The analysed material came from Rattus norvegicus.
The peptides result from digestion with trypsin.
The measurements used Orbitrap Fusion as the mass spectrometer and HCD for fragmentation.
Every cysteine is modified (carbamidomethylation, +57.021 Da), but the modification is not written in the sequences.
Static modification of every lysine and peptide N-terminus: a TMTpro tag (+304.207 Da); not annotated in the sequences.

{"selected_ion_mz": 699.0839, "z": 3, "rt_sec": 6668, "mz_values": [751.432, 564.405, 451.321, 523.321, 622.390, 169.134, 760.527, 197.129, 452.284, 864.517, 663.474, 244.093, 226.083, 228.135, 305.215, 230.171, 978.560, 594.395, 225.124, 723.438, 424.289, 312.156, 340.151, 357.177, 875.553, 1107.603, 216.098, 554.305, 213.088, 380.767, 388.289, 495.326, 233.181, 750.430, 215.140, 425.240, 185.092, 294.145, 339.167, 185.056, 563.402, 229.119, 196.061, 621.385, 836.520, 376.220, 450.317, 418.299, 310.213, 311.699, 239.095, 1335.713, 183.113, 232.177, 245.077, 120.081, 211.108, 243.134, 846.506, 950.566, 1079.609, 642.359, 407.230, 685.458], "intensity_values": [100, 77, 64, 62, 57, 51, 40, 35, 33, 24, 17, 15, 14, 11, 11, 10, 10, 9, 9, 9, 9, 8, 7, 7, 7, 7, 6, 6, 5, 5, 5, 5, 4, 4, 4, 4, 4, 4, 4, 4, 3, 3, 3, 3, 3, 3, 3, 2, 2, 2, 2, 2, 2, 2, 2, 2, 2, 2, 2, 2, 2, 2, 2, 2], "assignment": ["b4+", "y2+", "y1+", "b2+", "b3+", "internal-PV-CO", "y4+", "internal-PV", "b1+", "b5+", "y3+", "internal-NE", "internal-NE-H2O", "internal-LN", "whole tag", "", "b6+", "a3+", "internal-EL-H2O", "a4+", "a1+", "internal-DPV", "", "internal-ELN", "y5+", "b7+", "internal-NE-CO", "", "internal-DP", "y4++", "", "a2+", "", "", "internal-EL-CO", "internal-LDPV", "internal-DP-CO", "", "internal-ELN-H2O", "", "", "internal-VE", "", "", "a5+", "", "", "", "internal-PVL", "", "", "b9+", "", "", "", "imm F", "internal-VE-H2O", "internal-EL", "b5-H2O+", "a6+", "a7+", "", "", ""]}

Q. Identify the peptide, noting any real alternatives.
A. FAVELNELDPVLK, probability 99%

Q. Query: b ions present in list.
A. b1, b2, b3, b4, b5, b6, b7 and b9.

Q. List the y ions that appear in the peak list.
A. y1, y2, y3, y4 and y5.